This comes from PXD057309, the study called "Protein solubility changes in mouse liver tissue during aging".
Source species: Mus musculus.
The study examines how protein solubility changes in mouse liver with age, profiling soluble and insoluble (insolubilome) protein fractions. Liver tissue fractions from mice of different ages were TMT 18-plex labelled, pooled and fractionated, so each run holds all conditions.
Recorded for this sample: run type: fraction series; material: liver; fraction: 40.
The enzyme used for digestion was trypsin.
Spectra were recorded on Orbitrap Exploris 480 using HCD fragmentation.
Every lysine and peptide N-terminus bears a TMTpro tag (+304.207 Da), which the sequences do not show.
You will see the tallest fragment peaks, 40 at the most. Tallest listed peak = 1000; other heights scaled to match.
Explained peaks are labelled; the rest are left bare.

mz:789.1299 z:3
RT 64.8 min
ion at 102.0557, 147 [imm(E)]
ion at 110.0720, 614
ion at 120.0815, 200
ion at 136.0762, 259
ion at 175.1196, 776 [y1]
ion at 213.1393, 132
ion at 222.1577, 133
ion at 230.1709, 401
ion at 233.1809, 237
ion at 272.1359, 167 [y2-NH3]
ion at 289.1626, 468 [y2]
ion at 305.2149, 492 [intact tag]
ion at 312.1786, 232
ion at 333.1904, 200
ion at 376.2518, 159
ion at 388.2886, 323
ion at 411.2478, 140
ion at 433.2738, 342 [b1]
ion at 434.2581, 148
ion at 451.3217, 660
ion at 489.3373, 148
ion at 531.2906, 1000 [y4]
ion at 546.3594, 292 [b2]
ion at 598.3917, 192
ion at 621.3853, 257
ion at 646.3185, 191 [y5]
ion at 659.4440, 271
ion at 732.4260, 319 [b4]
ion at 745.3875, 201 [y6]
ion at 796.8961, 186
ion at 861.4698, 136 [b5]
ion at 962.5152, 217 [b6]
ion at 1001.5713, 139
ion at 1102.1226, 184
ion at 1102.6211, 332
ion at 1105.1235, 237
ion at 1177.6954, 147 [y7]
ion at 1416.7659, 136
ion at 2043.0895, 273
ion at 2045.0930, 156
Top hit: QLADETLLKVDLENR
Confidence: 99%
PTMs: only the fixed ones
Elemental formula: C91[13C]14H179N23[15N]4O33
Mass error: +7.1 ppm
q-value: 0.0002
From protein: Lamin-B1 (Lmnb1, P14733)
Location: 184-198
Protein's organism: Mus musculus
Observed mass: 2364.368 Da